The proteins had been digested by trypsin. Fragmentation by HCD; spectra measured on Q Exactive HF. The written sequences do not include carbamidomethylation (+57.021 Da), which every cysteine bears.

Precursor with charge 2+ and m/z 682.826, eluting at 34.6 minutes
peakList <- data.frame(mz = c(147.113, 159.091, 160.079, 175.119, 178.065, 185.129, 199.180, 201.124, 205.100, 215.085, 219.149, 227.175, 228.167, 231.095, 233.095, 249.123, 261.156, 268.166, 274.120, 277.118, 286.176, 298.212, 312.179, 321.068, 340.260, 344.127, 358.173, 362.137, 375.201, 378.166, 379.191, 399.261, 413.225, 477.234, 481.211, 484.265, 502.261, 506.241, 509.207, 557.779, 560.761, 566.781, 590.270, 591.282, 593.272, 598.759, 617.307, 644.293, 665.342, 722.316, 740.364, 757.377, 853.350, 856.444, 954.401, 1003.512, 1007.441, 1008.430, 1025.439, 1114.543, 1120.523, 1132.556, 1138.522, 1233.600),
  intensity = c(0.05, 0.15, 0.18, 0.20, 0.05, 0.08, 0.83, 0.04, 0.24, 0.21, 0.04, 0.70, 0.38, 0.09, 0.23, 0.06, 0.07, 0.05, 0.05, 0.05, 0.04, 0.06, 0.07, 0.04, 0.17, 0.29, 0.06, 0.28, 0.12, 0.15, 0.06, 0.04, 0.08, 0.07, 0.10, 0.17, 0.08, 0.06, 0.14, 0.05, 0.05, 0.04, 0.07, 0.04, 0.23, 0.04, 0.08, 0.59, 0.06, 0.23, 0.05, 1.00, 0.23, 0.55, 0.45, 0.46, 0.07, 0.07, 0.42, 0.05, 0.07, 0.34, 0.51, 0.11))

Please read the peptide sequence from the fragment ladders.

The neutral mass calculated from the precursor m/z 682.826 and charge 2+ is 1363.637 Da.

y series, reading in from the C-terminus, initial value water plus a proton (19.018):
y1 175.119: +156.101 = R
y2 312.179: +137.060 = H
y3 413.225: +101.046 = T
y4 484.265: +71.040 = A
y5 644.293: +160.028 = C(+57.02)
y6 757.377: +113.084 = L/I
y7 856.444: +99.067 = V
y8 1003.512: +147.068 = F
y9 1132.556: +129.044 = E
y10 1233.600: +101.044 = T
Last y ion to MH+: 131.04 = M

Take a proton (1.007) as the start and read the b series from the N-terminus:
b2 233.095: +232.088 = a gap that could be M + T
b3 362.137: +129.042 = E
b4 509.207: +147.070 = F

The peptide comes out as MTEFVLCATHR, calculated mass 1363.638 Da. The steps do not tell L from I, so the letters chosen there are not shown by the ladders.

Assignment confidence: 99%
Fragment ions: 757.377 y6 | 644.293 y5 | 856.444 y7 | 1003.512 y8 | 1132.556 y9 | 344.127 b3-H2O | 362.137 b3 | 205.100 a2 | 233.095 b2 | 215.085 b2-H2O | 175.119 y1 | 484.265 y4 | 378.166 int TEF | 509.207 b4 | 1233.600 y10 | 481.211 a4 | 502.261 y8++ | 617.307 y10++ | 413.225 y3 | 312.179 y2 | 477.234 int TEFV | 590.270 b5-H2O | 379.191 y6++ | 249.123 int EF-CO | 557.779 y9-H2O++ | 277.118 int EF | 274.120 int LC | 1114.543 y9-H2O | 566.781 y9++
Looks chimeric with: LILATMESMNGGK (2+), giving 147.113 y1 | 227.175 b2 | 261.156 y3 | 340.260 b3 | 375.201 y4 | 506.241 y5 | 593.272 y6 | 722.316 y7 | 853.350 y8 | 954.401 y9 | 1025.439 y10 | 1138.522 y11